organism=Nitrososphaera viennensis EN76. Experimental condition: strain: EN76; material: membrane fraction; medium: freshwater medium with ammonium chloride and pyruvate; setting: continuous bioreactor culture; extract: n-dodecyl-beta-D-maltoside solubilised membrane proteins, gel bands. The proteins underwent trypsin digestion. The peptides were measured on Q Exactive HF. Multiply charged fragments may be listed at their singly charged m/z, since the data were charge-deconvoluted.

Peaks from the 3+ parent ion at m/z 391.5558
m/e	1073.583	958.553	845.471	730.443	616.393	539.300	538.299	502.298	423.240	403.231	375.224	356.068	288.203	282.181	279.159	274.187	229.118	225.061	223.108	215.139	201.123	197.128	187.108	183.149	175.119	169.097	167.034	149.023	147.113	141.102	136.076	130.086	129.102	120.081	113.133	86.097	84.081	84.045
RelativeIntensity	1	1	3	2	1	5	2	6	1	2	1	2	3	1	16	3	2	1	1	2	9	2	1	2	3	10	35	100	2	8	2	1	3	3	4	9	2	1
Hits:
1) VDLDNIKVEK, probability 0.65
2) VDIDNIKVEK, probability 0.20
Mass alone cannot separate the I and L versions.
What each peak is (first sequence): L/I immonium = 86.10, y7 = 845.47, y1-H2O = 129.10, y1 = 147.11, K-NH3 immonium = 84.08, y6 = 730.44, y9 = 1073.58, y7++ = 423.24, a2 = 187.11, y8 = 958.55, y1-NH3 = 130.09, E-H2O immonium = 84.05, y3 = 375.22